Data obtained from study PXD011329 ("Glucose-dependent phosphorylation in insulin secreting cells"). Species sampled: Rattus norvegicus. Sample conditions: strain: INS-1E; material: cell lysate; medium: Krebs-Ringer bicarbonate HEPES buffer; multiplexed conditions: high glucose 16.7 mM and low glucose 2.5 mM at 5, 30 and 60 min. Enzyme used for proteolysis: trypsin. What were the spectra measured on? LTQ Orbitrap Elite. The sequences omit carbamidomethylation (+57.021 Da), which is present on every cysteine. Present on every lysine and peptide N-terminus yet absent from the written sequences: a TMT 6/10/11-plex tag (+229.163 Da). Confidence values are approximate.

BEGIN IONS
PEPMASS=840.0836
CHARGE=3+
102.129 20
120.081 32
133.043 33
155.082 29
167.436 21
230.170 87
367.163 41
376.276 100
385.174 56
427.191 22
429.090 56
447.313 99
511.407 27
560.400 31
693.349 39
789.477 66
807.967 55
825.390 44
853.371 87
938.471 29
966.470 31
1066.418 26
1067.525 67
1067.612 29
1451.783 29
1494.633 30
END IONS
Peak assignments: F immonium = 120.081, C(cam) immonium = 133.043, internal PG = 155.082, tag ion = 230.170, y(1) = 376.276, internal PGTE = 385.174, y(2) = 447.313, y(3) = 560.400, b(4) = 693.349, y(5) = 789.477, b(5) = 853.371, a(6) = 938.471, b(6) = 966.470, b(7) = 1067.525
Ranked matches:
  FDSNCITPGTEFMDNLAK 90%
Chemical formula: C104[13C]8H174N24[15N]2O35S2
Monoisotopic mass: 2517.2285 Da
Matched intensity: 66%
Backbone bonds with an ion: 8 of 17
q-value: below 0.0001
From protein: 5'-3' exoribonuclease (Xrn2, A6K799)
Location: 155-172
Protein's organism: Rattus norvegicus
Order not shown by the fragments: F1-N4, P8-M13, D14-N15